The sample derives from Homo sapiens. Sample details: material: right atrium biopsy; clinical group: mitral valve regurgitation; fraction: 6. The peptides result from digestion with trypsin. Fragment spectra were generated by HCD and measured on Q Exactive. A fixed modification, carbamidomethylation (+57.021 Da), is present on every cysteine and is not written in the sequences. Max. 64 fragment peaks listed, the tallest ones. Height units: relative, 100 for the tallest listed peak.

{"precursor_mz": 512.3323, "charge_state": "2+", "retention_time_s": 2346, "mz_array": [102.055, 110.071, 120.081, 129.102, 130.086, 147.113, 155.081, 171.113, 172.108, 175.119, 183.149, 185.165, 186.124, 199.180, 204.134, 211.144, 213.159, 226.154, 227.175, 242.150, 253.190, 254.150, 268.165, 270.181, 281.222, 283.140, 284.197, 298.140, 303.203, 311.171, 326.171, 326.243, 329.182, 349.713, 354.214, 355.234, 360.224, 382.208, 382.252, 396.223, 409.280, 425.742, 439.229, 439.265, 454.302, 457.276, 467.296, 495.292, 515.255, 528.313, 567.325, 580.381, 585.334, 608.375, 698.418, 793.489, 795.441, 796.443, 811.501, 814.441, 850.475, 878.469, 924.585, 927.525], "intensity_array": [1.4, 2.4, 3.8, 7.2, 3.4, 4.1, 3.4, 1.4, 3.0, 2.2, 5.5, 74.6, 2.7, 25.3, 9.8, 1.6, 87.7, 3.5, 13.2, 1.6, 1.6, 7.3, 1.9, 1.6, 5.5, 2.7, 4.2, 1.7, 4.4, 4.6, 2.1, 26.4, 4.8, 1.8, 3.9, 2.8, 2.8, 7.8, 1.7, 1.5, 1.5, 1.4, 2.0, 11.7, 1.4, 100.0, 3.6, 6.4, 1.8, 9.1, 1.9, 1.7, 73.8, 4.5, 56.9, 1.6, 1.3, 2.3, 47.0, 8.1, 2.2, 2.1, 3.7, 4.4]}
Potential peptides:
1) VLLLGAPGVGK - 99%
Mods: none | Elemental formula: C48H86N12O12 | Error: +1.2 ppm | Share of listed intensity explained: 83% | Bond coverage: 10 of 10 | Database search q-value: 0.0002
Peak labels:
- 457.276: y5+
- 213.159: b2+
- 185.165: a2+
- 585.334: y7+
- 698.418: y8+
- 811.501: y9+
- 326.243: b3+
- 199.180: internal LL-CO
- 227.175: internal LL
- 204.134: y2+
- 528.313: y6+
- 254.150: internal PGV
- 129.102: y1-H2O+
- 311.171: internal PGVG
- 303.203: y3+
- 284.197: internal LLG
- 147.113: y1+
- 924.585: y10+
- 155.081: internal PG
- 130.086: y1-NH3+
- 360.224: y4+
- 355.234: internal LLGA
- 283.140: internal GAPG
- 186.124: y2-H2O+
- 349.713: y8++
- 242.150: internal LGA
- 171.113: internal LG